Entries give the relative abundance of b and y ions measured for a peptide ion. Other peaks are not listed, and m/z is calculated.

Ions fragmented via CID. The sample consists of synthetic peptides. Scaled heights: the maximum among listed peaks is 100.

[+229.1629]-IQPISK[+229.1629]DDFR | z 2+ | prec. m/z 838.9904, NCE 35
322.187 : 74 = y2
343.254 : 14 = b1
437.214 : 17 = y3
471.313 : 22 = b2
552.241 : 2 = y4
555.311 : 3 = y7(2+)
568.366 : 1 = b3
603.838 : 5 = y8(2+)
620.887 : 6 = b7(2+)
667.867 : 2 = y9(2+)
678.400 : 8 = b8(2+)
681.450 : 5 = b4
751.935 : 5 = b9(2+)
768.482 : 2 = b5
909.499 : 2 = y5
996.531 : 8 = y6
1109.615 : 2 = y7
1125.740 : 2 = b6
1206.668 : 33 = y8
1240.767 : 28 = b7
1334.727 : 9 = y9
1355.793 : 100 = b8
1502.862 : 5 = b9

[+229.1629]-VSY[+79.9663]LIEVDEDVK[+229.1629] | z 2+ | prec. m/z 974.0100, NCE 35
329.239 : 8 = b1
376.276 : 22 = y1
416.271 : 3 = b2
475.344 : 36 = y2
588.321 : 3 = y8(2+)
590.371 : 7 = y3
659.300 : 6 = b3
719.414 : 31 = y4
766.378 : 3 = y10(2+)
772.384 : 15 = b4
809.894 : 6 = y11(2+)
834.441 : 18 = y5
885.468 : 28 = b5
933.509 : 100 = y6
1014.511 : 22 = b6
1062.552 : 18 = y7
1113.579 : 16 = b7
1175.636 : 10 = y8
1228.606 : 29 = b8
1288.720 : 7 = y9
1357.649 : 6 = b9
1472.676 : 28 = b10
1531.749 : 2 = y10
1571.744 : 9 = b11
1618.781 : 11 = y11

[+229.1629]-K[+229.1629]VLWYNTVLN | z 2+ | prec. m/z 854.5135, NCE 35
574.865 : 4 = b5(2+)
587.428 : 3 = b1
631.887 : 19 = b6(2+)
682.411 : 64 = b7(2+)
686.497 : 4 = b2
723.367 : 31 = y6
731.945 : 100 = b8(2+)
788.487 : 55 = b9(2+)
799.581 : 8 = b3
985.660 : 8 = b4
1148.723 : 6 = b5
1262.766 : 3 = b6
1363.814 : 2 = b7
1462.882 : 2 = b8